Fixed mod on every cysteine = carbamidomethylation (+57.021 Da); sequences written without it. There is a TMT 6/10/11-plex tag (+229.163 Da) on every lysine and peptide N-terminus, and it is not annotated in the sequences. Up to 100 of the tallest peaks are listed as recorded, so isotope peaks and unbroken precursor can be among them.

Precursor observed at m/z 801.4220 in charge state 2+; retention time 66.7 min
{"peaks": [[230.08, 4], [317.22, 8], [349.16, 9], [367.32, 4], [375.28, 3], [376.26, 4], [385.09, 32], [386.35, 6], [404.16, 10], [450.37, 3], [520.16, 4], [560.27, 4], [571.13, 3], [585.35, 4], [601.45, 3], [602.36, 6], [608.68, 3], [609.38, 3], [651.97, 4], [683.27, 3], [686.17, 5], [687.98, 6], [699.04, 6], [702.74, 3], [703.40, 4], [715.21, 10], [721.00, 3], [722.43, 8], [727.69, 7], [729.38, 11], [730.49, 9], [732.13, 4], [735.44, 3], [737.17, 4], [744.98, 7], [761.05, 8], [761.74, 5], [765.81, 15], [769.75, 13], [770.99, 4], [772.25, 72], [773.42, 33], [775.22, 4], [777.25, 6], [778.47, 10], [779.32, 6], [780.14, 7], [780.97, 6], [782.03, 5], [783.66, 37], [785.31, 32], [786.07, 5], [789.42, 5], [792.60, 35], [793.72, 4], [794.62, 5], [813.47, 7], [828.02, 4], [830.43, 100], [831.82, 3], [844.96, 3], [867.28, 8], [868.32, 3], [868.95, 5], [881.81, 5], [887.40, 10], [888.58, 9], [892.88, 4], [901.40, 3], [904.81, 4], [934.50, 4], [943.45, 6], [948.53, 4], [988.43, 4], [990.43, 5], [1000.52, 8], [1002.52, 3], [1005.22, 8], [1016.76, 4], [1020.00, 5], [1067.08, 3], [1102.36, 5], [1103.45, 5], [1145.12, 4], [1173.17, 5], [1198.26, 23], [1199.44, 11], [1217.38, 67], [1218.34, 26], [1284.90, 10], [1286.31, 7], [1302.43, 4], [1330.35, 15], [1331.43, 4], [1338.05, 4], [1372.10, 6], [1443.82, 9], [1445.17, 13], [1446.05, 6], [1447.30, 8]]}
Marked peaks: y3 (385.09); y7 (772.25); y8 (887.40); y9 (1000.52); y11 (1198.26); b1 (317.22); b2 (404.16); b4 (602.36); b5 (715.21); b6 (830.43); b8 (988.43); b9 (1102.36); b10 (1217.38); b11 (1330.35); precursor-H2O²⁺ (792.60); y7 isotope (773.42); b10 isotope (1218.34); b11 isotope (1331.43)
Plausible peptides:
1) SSPTLDSANDLPR 0.99
Formula: C64[13C]4H113N18[15N]O25
Theoretical neutral mass: 1600.8260 Da
Backbone bonds with an ion: 9 of 12
Organism: Mus musculus
Precursor neutral mass: 1600.829 Da
Stretches of unproven order: P3-T4, S7-A8, P12-R13

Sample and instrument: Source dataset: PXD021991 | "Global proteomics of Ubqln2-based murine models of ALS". The study's record names Homo sapiens and Mus musculus. Digestion of the proteins employed trypsin. Fragmented using CID. Expect fragment mass errors of up to 0.5 m/z.